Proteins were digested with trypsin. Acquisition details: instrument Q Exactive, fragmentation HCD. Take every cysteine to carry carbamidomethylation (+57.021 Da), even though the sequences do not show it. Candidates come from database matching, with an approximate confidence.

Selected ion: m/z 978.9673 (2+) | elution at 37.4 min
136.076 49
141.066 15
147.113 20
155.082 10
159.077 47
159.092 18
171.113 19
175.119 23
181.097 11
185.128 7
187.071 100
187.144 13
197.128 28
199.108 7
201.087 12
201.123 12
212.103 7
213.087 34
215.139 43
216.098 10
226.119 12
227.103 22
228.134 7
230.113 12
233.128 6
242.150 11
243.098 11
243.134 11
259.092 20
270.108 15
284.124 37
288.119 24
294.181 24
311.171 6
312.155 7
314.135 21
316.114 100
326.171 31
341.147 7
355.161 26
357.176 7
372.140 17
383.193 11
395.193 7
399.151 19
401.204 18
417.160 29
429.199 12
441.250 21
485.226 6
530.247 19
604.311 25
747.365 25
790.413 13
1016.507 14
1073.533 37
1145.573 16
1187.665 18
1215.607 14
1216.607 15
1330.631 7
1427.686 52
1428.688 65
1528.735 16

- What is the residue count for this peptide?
  It has 18 residues.

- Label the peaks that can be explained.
  147.113 y1 +K; 294.181 y2 +F; 441.250 y3 +F; 604.311 y4 +Y; 790.413 y6 +SV; 1016.507 y8 +PE; 1073.533 y9 +G; 1215.607 y11 +AA; 1330.631 y12 +D; 1427.686 y13 +P; 1528.735 y14 +T; 187.071 b2 +GE; 316.114 b3 +E; 429.199 b4 +I; 530.247 b5 +T; 159.077 a2; 288.119 a3; 401.204 a4; 155.082 GP internal; 171.113 TP-CO internal; 181.097 TP-H2O internal; 187.144 IT-CO internal; 197.128 IT-H2O internal; 199.108 TP internal; 213.087 PD internal; 215.139 IT internal; 226.119 AGP internal; 227.103 PE internal; 243.134 EI internal; 259.092 EE internal; 284.124 PDA internal; 314.135 TPD internal; 355.161 PDAA internal; 136.076 immonium Y; 1216.607 y11 13C; 1428.688 y13 13C

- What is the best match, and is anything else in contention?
  * GEEITPDAAGPESVYFFK, probability 99%

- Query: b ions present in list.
  b2, b3, b4 and b5.

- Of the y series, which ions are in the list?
  y1, y2, y3, y4, y6, y8, y9, y11, y12, y13 and y14.

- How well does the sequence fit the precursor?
  The calculated m/z equals 978.9649; accordingly, the error equals +2.4 ppm.

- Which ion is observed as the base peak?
  m/z 187.071: b2, the first 2 residues (GE), charge 1+.